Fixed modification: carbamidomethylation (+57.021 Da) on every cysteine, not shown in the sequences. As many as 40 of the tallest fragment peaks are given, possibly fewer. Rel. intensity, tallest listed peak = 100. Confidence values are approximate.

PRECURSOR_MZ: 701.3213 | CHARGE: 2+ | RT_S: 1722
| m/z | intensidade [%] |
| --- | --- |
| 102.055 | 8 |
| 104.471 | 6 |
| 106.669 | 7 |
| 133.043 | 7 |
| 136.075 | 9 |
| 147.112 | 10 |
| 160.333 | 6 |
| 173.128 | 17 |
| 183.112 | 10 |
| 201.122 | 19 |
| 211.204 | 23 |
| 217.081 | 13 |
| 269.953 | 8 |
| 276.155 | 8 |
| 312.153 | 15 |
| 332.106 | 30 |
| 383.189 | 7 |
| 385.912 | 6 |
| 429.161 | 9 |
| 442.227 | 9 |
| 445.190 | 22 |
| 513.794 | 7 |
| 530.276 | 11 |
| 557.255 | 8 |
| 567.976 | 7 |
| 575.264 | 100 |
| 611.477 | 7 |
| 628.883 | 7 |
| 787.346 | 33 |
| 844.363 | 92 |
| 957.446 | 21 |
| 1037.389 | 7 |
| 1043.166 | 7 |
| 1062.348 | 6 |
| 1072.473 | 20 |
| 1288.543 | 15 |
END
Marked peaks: y1 +K (147.11); y2 +E (276.16); y5 +PSD (575.26); y7 +PD (787.35); y8 +G (844.36); y9 +L (957.45); y10 +D (1072.47); y12 +SE (1288.54); b2 +LS (201.12); b4 +ED (445.19); y5-H2O (557.26); b2-H2O (183.11); b3-H2O (312.15); a2 (173.13); int(SE) (217.08); int(SED) (332.11); int(DLGP) (383.19); int(PSDE) (429.16); E immonium (102.06)
Best candidate: LSEDLGPDPSDEK (prob. 99%)
Mods: none; Formula: C58H92N14O26; Monoisotopic mass: 1400.6307 Da; Matched intensity: 76%; Cleavages seen: 9 of 12; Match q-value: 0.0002; Source protein: Citrate synthase (LOC116294454, A0A6P8HZ75); Measured neutral mass: 1400.628 Da; Stretches of unproven order: P7-D8, P9-D11

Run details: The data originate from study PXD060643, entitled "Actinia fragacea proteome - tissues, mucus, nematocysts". Sampled organism(s): Actinia fragacea. The proteins were cleaved with trypsin. Source instrument: Q Exactive HF.